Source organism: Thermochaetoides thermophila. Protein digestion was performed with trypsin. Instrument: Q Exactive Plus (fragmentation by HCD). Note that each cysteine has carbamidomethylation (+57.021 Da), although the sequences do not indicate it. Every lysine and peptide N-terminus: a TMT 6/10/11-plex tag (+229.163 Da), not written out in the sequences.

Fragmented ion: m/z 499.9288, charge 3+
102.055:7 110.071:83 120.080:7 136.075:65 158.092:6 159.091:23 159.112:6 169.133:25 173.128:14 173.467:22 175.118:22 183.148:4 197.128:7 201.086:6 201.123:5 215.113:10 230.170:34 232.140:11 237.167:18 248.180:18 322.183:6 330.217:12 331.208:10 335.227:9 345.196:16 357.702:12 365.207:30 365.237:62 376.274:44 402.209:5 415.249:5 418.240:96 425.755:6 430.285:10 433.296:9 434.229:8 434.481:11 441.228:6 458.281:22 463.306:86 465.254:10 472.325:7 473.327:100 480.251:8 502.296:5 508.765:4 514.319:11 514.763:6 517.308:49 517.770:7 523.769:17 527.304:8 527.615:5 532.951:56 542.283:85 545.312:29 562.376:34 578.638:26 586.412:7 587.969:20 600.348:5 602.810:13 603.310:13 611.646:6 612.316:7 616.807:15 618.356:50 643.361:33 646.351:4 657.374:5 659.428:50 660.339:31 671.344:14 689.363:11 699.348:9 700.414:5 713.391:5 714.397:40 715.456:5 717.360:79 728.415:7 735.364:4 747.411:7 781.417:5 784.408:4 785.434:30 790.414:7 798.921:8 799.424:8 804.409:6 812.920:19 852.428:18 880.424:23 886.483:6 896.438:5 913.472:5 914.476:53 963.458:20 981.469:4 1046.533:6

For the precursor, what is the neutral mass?
1496.765 Da, calculated as (m/z − 1.00728) × 3.

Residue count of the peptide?
It has 12 residues.

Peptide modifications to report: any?
Yes, this peptide has deamidation on N4.

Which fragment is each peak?
y4: 418.240
b5: 717.360
imm(Y): 136.075
y6: 618.356
y5: 517.308
cleaved tag: 230.170
b4: 660.339
b3: 545.312
b6: 880.424
y1: 175.118
b2: 458.281
b7-H2O: 963.458
a6: 852.428
b1: 345.196
a5: 689.363
y2: 232.140
y2-NH3: 215.113
y3: 331.208
a2: 430.285
b5-H2O: 699.348
b3-H2O: 527.304
y1-NH3: 158.092
y7: 781.417
y6-H2O: 600.348
b7: 981.469

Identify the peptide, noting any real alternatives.
DLSN[Deamidated]GYTVSVGR [0.99]

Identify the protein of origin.
Aspartate-semialdehyde dehydrogenase (CTHT_0014710, G0S1T1, Chaetomium thermophilum), residues 310 to 321.

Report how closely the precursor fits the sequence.
The computed m/z is 499.9297; the error is therefore -1.9 ppm.

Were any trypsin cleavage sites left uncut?
No missed sites.

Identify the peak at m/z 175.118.
m/z 175.118: y1, the last residue (R), charge 1+.